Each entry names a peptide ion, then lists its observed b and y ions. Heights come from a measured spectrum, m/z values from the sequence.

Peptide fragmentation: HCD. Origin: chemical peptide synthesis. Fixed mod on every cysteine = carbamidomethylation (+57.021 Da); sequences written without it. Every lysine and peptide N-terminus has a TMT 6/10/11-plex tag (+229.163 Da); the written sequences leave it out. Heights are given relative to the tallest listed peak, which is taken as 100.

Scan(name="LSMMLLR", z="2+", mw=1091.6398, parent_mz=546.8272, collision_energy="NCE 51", m_z=np.array([805.451,750.400,692.367,663.368,561.327,532.328,430.286,401.287,343.254,288.203,175.119]), ab=np.array([1,3,17,2,56,4,75,4,32,9,100]), annotation=["b5","y6","b4","y5","b3","y4","b2","y3","b1","y2","y1"])

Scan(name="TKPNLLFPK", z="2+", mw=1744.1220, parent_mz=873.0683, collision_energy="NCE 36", m_z=np.array([1414.919,1272.808,1125.740,1057.661,1012.656,960.608,899.571,846.565,733.481,707.963,688.476,636.908,620.397,563.373,506.831,473.328,450.289,376.276,331.218]), ab=np.array([2,39,37,25,20,1,12,3,6,9,37,15,23,21,12,100,3,16,6]), annotation=["y8","b7","b6","y7","b5","y6","b4","y5","y4","y8++","b2","b7++","y3","b6++","b5++","y2","b4++","y1","b1"])

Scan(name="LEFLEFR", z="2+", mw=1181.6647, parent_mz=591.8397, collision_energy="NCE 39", m_z=np.array([861.492,840.425,732.449,711.382,619.365,564.314,472.297,451.230,343.254,322.187,175.119]), ab=np.array([37,9,25,11,37,3,27,3,15,100,36]), annotation=["b5","y6","b4","y5","b3","y4","b2","y3","b1","y2","y1"])

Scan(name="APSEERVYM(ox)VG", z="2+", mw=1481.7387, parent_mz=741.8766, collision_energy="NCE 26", m_z=np.array([1182.546,1161.610,1085.493,869.419,743.377,704.361,654.826,614.335,591.777,581.309,499.777,485.292,485.206,450.243,398.260,322.143,301.207,175.108]), ab=np.array([54,1,2,15,9,23,17,29,5,7,5,2,3,10,1,5,100,3]), annotation=["y10","b8","y9","y7","b5","b10++","b9++","b4","y10++","b8++","b7++","b3","y4","b6++","b2","y3","b1","y2"])

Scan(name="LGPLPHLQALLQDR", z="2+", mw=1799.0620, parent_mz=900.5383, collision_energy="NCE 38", m_z=np.array([1625.958,1457.822,1400.801,1382.872,1303.748,1269.788,1190.664,1156.704,1093.611,1085.667,957.608,956.552,844.524,843.468,813.482,755.969,729.415,715.410,707.465,700.904,691.940,652.378,644.373,635.398,610.413,595.836,578.856,547.309,543.337,531.289,497.328,479.308,418.204,400.276,343.254,290.146,175.119]), ab=np.array([10,35,17,2,6,4,75,7,13,9,13,31,31,27,4,2,13,23,3,2,7,2,12,20,100,27,70,23,51,18,22,19,11,85,97,9,95]), annotation=["b13","y13","y12","b11","y11","b10","y10","b9","y9","b8","b7","y8","b6","y7","b13++","b12++","y13++","y6","b5","y12++","b11++","y11++","y5","b10++","b4","y10++","b9++","y9++","b8++","y4","b3","b7++","y3","b2","b1","y2","y1"])

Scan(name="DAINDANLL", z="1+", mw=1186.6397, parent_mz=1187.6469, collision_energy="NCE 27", m_z=np.array([1056.552,943.468,843.457,829.425,758.388,643.361,529.318,416.234,345.197]), ab=np.array([85,69,4,43,100,23,45,19,24]), annotation=["b8","b7","y8","b6","b5","b4","b3","b2","b1"])

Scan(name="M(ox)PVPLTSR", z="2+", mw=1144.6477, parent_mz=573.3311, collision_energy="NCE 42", m_z=np.array([884.511,783.464,769.457,672.404,573.327,476.283,474.258,377.206,363.199,262.151,175.119]), ab=np.array([1,2,100,5,77,3,2,35,12,17,91]), annotation=["b6","b5","y7","y6","b3","y4","b2","b1","y3","y2","y1"])